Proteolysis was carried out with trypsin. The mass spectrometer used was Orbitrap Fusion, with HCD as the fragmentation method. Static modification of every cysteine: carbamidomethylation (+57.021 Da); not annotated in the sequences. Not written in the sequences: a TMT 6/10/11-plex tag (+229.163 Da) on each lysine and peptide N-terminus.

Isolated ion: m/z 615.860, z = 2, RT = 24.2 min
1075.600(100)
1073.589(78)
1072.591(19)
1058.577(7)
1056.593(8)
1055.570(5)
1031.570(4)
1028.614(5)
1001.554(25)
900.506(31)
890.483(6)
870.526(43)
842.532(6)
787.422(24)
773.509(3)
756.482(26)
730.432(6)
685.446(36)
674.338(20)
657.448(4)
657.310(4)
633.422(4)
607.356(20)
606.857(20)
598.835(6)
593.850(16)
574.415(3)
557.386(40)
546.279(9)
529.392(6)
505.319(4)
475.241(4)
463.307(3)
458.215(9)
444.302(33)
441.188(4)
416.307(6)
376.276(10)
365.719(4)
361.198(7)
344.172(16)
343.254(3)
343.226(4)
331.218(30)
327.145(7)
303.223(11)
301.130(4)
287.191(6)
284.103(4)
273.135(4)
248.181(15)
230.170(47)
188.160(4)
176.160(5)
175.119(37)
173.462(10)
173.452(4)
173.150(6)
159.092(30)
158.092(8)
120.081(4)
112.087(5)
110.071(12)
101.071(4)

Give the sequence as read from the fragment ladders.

In neutral form, the 2+ precursor at m/z 615.860 has a mass of 1229.705 Da.

y ions: C-terminus first, starting mass water plus a proton (19.018):
y1 175.119: +156.101 = R
y2 361.198: +186.079 = W
y3 475.241: +114.043 = N
y4 546.279: +71.038 = A
y5 674.338: +128.059 = Q
y6 787.422: +113.084 = L/I
y7 900.506: +113.084 = L/I
Last y ion to whole peptide (MH+): 330.21 = T with the terminal +229.16

Starting from a proton (1.007), the b series reads from the N-terminus:
b1 331.218: +330.211 = T with the terminal +229.16
b2 444.302: +113.084 = L/I
b3 557.386: +113.084 = L/I
b4 685.446: +128.060 = Q
b5 756.482: +71.036 = A
b6 870.526: +114.044 = N
From the last b ion up to MH+ less water: 342.18 = tentatively R + W, order unknown

Assigned peptide TLIQANWR, theoretical mass 1229.708 Da. These steps cannot tell L from I.

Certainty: secure, 99%
Peak labels:
Imm-Q: 101.071
Imm-R-NH3: 112.087
y1-NH3: 158.092
Imm-W: 159.092
y1: 175.119
tag ion: 230.170
int. NW-CO: 273.135
int. NW: 301.130
a1: 303.223
b1: 331.218
y2-NH3: 344.172
y2: 361.198
a2: 416.307
b2: 444.302
y3-NH3: 458.215
y3: 475.241
a3: 529.392
y4: 546.279
b3: 557.386
precursor-H2O++: 606.857
precursor-H2O++ isotope: 607.356
y5-NH3: 657.310
a4: 657.448
y5: 674.338
b4: 685.446
b5: 756.482
y6: 787.422
a6: 842.532
b6: 870.526
y7: 900.506